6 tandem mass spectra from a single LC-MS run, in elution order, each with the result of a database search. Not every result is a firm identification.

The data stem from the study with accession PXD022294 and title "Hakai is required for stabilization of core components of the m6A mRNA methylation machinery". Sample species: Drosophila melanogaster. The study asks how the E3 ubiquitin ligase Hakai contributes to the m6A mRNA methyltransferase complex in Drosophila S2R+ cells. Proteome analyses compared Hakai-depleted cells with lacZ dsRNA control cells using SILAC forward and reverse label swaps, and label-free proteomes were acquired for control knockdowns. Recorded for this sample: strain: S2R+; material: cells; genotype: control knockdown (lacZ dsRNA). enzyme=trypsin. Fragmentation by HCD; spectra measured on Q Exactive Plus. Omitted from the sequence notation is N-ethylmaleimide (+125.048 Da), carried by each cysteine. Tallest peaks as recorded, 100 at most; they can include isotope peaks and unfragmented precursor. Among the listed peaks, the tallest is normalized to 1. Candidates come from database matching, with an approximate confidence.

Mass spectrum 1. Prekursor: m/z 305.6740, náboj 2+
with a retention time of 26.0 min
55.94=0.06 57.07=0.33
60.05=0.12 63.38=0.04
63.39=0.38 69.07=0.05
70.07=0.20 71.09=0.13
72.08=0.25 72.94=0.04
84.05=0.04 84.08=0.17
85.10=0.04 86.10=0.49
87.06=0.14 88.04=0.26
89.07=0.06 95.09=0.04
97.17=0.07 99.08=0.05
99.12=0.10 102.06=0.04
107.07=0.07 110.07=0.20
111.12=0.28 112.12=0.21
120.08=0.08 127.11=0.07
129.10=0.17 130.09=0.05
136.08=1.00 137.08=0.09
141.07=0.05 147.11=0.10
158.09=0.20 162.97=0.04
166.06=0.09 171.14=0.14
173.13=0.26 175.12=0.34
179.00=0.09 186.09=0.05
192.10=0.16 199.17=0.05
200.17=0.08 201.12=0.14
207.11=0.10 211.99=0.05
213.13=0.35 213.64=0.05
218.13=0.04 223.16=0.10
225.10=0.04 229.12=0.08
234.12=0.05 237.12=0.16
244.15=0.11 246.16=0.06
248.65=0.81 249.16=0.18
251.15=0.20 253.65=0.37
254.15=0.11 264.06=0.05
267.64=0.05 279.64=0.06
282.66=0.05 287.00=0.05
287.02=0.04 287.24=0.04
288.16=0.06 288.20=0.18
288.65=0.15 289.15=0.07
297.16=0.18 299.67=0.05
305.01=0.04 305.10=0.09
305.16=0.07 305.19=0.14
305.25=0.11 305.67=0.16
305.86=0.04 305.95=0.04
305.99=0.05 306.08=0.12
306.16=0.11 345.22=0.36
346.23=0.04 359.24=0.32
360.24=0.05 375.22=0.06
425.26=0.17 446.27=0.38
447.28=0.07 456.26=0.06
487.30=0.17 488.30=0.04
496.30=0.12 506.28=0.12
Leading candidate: no reliable match

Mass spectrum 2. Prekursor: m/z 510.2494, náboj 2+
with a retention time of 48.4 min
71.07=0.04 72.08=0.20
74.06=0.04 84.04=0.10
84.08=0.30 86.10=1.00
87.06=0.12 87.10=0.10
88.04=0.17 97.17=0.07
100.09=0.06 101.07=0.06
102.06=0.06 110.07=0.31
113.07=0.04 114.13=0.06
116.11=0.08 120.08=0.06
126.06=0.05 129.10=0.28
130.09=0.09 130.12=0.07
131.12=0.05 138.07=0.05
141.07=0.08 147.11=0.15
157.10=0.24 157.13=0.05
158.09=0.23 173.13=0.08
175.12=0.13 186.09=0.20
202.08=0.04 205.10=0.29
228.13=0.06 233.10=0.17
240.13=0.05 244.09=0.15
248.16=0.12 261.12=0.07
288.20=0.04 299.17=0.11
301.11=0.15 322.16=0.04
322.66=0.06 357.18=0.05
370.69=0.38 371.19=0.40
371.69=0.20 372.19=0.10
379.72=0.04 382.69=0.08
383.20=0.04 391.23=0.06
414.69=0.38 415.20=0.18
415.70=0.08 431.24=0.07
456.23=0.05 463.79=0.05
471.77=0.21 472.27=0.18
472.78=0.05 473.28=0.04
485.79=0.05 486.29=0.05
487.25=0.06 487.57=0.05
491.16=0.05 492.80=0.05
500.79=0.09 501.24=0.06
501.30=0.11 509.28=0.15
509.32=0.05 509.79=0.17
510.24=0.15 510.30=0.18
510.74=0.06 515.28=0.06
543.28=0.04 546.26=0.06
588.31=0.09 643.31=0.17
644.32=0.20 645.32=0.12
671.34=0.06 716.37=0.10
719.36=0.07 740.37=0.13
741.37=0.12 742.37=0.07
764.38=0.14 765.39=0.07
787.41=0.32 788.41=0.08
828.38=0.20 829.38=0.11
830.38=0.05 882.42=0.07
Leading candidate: TMAQDAINR
Confidence in the match: 45%
Other contenders: none
Assignments:
y1 175.12
y5 588.31
y6 716.37
y7 787.41
b2 233.10
y1-NH3 158.09
a1 74.06
a2 205.10
AIN internal 299.17
immonium Q-NH3 84.04
immonium L/I 86.10
immonium N 87.06
immonium D 88.04
immonium Q 101.07
immonium L/I isotope 87.10
y7 isotope 788.41

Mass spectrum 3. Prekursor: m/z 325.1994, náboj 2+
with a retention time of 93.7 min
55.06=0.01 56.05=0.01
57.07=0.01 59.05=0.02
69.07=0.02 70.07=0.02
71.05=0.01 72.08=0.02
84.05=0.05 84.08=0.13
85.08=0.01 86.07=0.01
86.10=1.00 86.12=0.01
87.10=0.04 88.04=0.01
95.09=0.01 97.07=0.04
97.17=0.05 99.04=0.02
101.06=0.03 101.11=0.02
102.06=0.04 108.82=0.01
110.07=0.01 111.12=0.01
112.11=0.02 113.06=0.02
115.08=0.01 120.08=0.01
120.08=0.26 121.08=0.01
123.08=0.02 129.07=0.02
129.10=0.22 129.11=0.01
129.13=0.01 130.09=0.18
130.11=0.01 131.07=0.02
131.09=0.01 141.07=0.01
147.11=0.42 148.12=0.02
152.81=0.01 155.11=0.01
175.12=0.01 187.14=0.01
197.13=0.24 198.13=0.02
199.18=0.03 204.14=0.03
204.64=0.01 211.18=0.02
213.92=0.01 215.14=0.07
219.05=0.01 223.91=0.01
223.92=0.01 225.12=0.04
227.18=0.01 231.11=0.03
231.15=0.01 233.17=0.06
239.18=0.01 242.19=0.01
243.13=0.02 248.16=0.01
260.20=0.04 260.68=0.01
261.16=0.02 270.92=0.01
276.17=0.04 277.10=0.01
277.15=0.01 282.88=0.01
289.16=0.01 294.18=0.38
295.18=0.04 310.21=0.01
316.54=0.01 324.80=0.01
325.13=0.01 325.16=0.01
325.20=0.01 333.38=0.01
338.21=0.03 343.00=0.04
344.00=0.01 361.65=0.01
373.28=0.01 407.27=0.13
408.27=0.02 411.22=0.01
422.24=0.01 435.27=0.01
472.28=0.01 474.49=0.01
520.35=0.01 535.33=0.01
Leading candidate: not identified

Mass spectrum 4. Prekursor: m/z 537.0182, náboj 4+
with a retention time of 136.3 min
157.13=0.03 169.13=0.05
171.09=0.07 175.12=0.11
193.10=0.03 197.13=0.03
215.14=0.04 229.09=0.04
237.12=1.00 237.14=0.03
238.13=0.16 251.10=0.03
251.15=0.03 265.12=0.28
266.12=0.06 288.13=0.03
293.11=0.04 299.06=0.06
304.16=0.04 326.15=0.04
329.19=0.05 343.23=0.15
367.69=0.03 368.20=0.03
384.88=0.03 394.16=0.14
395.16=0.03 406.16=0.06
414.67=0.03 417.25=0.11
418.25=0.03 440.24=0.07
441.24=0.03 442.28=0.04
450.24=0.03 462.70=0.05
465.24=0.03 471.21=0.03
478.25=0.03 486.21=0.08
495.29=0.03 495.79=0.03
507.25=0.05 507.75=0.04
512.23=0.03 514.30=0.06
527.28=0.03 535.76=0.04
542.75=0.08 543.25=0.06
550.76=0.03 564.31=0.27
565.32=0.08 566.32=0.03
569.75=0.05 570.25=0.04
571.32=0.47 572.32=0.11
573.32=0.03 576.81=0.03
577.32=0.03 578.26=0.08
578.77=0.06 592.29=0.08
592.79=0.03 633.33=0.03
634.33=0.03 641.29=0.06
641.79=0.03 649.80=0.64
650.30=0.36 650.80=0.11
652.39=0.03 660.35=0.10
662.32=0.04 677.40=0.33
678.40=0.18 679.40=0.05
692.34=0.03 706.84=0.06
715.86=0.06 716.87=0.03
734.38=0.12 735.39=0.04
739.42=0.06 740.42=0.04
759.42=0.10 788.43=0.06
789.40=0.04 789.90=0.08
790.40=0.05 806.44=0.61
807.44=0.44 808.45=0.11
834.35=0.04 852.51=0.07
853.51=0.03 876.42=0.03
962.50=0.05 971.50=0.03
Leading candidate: no confident match
Several fragments fit a peptide of similar m/z: TYELFLER [z=2] - y1 175.12, b2 265.12, y2 304.16, b3 394.16, y3 417.25, b4 507.25, y4 564.31, y5 677.40, y6 806.44

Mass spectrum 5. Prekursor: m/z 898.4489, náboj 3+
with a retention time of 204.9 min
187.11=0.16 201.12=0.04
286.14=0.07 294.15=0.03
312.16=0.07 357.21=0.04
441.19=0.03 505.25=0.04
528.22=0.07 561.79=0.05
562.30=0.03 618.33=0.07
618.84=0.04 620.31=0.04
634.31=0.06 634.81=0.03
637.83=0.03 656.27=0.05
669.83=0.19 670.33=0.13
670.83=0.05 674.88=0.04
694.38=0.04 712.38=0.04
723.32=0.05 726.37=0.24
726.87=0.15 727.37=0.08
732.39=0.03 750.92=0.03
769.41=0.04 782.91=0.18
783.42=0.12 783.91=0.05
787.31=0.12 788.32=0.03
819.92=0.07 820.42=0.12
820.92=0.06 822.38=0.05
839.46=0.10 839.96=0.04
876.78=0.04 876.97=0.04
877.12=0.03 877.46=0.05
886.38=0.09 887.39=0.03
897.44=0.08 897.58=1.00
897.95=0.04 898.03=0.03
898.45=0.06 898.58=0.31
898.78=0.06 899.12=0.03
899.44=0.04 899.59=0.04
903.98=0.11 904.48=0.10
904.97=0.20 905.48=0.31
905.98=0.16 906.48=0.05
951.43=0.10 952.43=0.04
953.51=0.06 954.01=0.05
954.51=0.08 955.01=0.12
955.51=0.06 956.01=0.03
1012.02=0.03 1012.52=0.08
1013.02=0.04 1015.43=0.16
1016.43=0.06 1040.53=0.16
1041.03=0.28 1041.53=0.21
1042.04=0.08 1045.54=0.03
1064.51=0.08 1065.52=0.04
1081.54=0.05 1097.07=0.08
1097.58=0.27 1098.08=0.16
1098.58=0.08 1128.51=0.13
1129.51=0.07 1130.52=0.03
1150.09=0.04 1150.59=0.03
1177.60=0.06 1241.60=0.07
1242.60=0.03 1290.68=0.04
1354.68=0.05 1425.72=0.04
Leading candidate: not identified

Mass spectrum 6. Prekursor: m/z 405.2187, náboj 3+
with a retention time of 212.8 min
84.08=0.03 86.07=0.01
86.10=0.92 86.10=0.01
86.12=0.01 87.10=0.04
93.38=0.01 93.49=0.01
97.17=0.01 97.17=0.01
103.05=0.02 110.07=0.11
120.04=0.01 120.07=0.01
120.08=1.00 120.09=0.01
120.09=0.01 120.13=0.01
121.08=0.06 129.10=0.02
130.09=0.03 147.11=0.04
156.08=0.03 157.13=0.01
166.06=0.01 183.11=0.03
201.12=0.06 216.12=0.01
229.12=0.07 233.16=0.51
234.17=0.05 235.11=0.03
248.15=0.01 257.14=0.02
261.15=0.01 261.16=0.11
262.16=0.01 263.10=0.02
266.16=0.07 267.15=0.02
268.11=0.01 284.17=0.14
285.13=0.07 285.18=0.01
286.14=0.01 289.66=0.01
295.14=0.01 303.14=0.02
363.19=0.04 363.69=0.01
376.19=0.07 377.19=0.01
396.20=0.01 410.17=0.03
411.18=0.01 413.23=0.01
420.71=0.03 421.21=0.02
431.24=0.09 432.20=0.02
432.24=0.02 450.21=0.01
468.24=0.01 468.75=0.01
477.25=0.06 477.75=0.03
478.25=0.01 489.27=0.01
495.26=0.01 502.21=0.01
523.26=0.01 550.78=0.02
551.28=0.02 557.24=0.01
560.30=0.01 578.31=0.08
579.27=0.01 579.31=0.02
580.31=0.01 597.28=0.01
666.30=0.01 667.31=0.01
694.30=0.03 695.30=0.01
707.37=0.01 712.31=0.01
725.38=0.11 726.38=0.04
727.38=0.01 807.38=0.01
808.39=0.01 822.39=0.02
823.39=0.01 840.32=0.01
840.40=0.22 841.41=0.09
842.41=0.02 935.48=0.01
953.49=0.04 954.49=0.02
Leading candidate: LFDRNGNIHK
Confidence in the match: 70%
Other contenders: none
Assignments:
y1 147.11
y2 284.17
y8 953.49
y8 2+ 477.25
y9 2+ 550.78
b2 261.16
b3 376.19
y1-H2O 129.10
y1-NH3 130.09
y2-H2O 266.16
y8-H2O 935.48
y8-H2O 2+ 468.24
a2 233.16
FD-CO internal 235.11
FD internal 263.10
immonium K-NH3 84.08
immonium L/I 86.10
immonium H 110.07
immonium F 120.08
immonium L/I isotope 87.10
a2 isotope 234.17
b2 isotope 262.16
y2 isotope 285.18
b3 isotope 377.19
y8-H2O 2+ isotope 468.75
y8 2+ isotope 477.75
y8 2+ 2nd isotope 478.25
y9 2+ isotope 551.28
y8 isotope 954.49